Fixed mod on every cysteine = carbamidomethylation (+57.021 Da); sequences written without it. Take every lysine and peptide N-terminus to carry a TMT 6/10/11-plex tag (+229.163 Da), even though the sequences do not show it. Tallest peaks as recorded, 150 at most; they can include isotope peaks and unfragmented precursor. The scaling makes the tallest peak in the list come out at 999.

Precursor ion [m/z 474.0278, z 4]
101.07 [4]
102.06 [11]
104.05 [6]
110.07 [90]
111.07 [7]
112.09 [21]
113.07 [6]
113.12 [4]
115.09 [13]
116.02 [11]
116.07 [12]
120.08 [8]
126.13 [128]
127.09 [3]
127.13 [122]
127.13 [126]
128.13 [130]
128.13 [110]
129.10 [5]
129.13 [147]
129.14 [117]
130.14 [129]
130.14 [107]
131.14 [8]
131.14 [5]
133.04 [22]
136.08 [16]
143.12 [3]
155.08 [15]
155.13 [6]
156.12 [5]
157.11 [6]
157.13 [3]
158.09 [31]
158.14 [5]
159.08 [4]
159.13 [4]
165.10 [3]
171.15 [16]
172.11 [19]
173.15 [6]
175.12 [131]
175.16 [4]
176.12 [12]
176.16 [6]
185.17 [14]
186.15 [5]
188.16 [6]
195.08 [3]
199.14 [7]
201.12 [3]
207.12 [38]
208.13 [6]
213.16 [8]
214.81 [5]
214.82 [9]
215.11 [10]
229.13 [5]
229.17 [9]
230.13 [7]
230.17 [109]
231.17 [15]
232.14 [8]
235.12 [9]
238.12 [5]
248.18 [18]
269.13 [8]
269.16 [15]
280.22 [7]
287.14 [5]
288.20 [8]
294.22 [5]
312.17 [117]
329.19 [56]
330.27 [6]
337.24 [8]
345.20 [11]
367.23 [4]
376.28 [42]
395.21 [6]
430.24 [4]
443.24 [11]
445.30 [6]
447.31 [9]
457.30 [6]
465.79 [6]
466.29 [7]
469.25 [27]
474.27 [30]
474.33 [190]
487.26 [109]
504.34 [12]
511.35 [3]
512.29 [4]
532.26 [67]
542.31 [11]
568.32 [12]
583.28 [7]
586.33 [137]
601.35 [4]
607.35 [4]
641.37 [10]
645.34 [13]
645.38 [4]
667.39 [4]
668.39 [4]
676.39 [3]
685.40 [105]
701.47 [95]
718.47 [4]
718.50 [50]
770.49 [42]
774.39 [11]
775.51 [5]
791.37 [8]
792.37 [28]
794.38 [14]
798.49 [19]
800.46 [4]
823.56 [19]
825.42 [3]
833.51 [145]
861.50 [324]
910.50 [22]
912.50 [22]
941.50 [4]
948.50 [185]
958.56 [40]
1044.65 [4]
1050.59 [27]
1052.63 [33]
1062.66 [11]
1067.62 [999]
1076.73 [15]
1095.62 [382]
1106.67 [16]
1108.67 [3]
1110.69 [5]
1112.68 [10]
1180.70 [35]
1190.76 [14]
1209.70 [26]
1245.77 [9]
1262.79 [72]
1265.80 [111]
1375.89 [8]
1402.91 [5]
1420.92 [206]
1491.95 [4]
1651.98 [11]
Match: KNCPHIVVGTPGR
Estimated confidence: firm, 99%
Not ruled out: none found
Theoretical neutral mass: 1892.0820 Da
Mass error: +0.0 ppm
Backbone bonds with an ion: 12 of 12
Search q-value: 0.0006
From protein: Spliceosome RNA helicase DDX39B (DDX39B, Q13838)
Residues whose order the peaks leave open: none
Marked peaks: y_1 (175.12) | y_2 (232.14) | y_3 (329.19) | y_3^2 (165.10) | y_4 (430.24) | y_5 (487.26) | y_6 (586.33) | y_7 (685.40) | y_8 (798.49) | b_1^2 (294.22) | b_2 (701.47) | b_3 (861.50) | b_4 (958.56) | b_5 (1095.62) | y_1-18 (157.11) | y_1-17 (158.09) | y_2-17 (215.11) | y_3-17 (312.17) | y_5-18 (469.25) | y_6-18 (568.32) | y_7-18 (667.39) | b_7-18^2 (645.38) | a_3 (833.51) | a_5 (1067.62) | int PG-28 (127.09) | int PG (155.08) | int GT (159.08) | int VV-28 (171.15) | int IV-28 (185.17) | int VV (199.14) | int PH-28 (207.12) | int IV (213.16) | int PH (235.12) | imm H (110.07) | imm R-17 (112.09) | imm C(cam) (133.04) | tag ion (230.17) | reporter (126.13) | reporter (127.13) | reporter (127.13) | reporter (128.13) | reporter (128.13) | reporter (129.13) | reporter (129.14) | reporter (130.14) | reporter (130.14) | reporter (131.14) | reporter (131.14) | imm H+i (111.07) | y_1+i (176.12) | int PH-28+i (208.13) | tag ion+i (231.17)

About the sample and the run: Biological source: Homo sapiens. Sample conditions: strain: iPSC line with NKX2-1 GFP and SFTPC tdTomato reporters; material: iPSC-derived alveolar epithelial type 2 cells; genotype: doxycycline-inducible KRAS G12D in AAVS1; extract: whole proteome; tmt mix: doxycycline vs vehicle. The peptides result from digestion with trypsin. Spectra were acquired on Q Exactive HF-X. Peaks come from MaxQuant's processed lists, in which most multiply charged fragments are given as 1+.